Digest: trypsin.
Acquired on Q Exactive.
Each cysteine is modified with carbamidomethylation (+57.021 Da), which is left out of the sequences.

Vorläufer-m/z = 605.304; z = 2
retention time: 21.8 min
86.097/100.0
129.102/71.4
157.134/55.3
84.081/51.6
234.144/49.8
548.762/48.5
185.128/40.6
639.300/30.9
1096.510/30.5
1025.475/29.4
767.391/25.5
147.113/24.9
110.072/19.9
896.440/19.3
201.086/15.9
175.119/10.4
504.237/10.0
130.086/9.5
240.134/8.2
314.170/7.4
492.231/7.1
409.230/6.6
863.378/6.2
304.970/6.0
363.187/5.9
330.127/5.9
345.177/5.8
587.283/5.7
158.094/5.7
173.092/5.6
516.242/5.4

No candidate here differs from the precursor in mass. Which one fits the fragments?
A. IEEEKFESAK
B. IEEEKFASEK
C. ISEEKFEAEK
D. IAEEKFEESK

D: IAEEKFEESK. Counting the matched b and y ions gives 3 for A, 4 for B, 3 for C and 12 for D.

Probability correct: 99%
Labelled peaks:
y1: 147.113
y2: 234.144
y3: 363.187
y4: 492.231
y5: 639.300
y6: 767.391
y7: 896.440
y8: 1025.475
y9: 1096.510
y9++: 548.762
b2: 185.128
b3: 314.170
y1-H2O: 129.102
y1-NH3: 130.086
y3-H2O: 345.177
y8-H2O++: 504.237
a2: 157.134
internal AE-CO: 173.092
internal AE: 201.086
internal AEE: 330.127
imm K-NH3: 84.081
imm L/I: 86.097